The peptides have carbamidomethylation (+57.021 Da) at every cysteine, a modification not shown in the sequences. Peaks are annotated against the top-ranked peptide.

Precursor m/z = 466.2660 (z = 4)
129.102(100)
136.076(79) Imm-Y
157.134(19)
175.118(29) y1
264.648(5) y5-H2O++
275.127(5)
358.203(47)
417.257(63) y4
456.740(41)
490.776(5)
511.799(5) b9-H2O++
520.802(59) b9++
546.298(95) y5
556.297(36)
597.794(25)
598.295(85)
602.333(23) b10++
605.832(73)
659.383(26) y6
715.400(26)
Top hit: LKHHPVISQYLEGGKR
Match confidence: 0.90
Other contenders: nothing close
Explained intensity: 45%; Protein match: Electron transfer flavoprotein-ubiquinone oxidoreductase (PP_4203, Q88F95); Protein positions: 292-307; Organism: Pseudomonas putida; Precursor neutral mass: 1861.035 Da

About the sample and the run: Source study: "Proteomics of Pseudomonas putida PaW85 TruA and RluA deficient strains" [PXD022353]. The sample material stems from Pseudomonas putida KT2440. Experimental condition: strain: PaW85 (KT2440 isogenic); material: whole cells; genotype: rluA deletion; medium: M9 glucose + casamino acids; time: mid-log phase. Digestion: trypsin. The measurements were made on LTQ Orbitrap XL.